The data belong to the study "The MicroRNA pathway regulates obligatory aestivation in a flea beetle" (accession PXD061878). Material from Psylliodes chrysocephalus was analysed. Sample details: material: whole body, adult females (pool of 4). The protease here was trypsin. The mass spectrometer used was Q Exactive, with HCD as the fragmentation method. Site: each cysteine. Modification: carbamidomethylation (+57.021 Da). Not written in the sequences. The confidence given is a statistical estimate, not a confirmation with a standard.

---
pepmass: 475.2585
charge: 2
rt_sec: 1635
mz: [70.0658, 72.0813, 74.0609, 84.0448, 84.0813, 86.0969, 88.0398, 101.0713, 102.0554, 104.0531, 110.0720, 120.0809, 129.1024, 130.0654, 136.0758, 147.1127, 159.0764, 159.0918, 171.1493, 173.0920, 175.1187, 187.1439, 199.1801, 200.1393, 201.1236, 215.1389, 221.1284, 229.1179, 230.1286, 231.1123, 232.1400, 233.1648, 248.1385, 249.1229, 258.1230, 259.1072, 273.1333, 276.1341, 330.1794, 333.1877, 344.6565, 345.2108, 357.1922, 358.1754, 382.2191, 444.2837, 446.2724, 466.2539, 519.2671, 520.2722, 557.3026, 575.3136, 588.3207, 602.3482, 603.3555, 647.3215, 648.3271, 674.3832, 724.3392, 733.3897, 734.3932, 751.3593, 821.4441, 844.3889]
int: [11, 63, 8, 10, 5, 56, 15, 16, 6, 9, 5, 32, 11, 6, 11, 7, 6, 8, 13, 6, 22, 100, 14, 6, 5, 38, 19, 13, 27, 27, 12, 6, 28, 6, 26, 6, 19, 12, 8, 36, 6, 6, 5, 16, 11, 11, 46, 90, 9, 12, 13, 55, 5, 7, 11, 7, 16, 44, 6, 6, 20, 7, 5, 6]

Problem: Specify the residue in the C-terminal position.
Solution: It is arginine (R).

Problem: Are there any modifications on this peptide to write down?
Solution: No reportable modification.

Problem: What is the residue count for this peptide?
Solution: 8 residues in total.

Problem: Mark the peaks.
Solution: {"175.1187": "y1", "232.1400": "y2", "333.1877": "y3", "446.2724": "y4", "575.3136": "y5", "674.3832": "y6", "821.4441": "y7", "276.1341": "b2", "557.3026": "y5-H2O", "258.1230": "b2-H2O", "259.1072": "b2-NH3", "357.1922": "b3-H2O", "358.1754": "b3-NH3", "101.0713": "a1", "248.1385": "a2", "466.2539": "p-H2O++", "159.0764": "internal-TG", "187.1439": "internal-IT-CO", "201.1236": "internal-VE-CO", "215.1389": "internal-IT", "229.1179": "internal-VE", "72.0813": "imm(V)", "74.0609": "imm(T)", "84.0448": "imm(E-H2O)", "86.0969": "imm(L/I)", "102.0554": "imm(E)", "120.0809": "imm(F)"}

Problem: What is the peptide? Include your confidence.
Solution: QFVEITGR
Conf.: 99%